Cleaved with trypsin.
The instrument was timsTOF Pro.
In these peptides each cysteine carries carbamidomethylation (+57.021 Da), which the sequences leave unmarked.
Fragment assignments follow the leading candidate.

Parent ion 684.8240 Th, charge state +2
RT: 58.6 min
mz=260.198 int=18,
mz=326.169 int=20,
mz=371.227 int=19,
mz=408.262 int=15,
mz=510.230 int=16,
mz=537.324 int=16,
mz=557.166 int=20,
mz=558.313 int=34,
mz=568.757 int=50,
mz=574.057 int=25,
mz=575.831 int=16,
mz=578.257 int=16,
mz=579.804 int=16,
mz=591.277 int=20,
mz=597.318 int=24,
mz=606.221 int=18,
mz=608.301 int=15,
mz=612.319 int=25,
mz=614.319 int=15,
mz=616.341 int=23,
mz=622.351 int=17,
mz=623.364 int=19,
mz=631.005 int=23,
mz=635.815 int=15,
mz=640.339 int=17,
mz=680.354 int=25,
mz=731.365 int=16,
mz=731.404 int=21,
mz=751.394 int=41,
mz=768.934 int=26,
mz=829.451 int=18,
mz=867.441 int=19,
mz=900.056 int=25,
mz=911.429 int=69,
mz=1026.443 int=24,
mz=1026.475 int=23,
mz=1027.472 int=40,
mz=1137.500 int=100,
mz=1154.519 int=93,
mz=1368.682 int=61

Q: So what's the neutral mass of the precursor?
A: 1367.633 Da. Working: subtract the proton mass 1.00728 from the m/z, then multiply by 2.

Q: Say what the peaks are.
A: 1137.500 y9-17, 1154.519 y9, 911.429 y7, 568.757 y9-18(2+), 751.394 y6, 1026.443 y8, 326.169 b3-17, 260.198 y2, 622.351 y5

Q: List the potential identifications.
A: TLQDCESQFLK
Confidence in the match: 99%

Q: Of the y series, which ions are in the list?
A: y2, y5, y6, y7, y8 and y9.

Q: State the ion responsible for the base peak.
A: The ion y9-17 accounts for m/z 1137.500: the last 9 residues (QDCESQFLK), charge 1+ after loss of ammonia.

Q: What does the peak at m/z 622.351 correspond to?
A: At m/z 622.351: y5, corresponding to the last 5 residues (SQFLK), charge 1+.

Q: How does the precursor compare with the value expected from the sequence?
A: Calc. m/z 684.8268, error -4.1 ppm.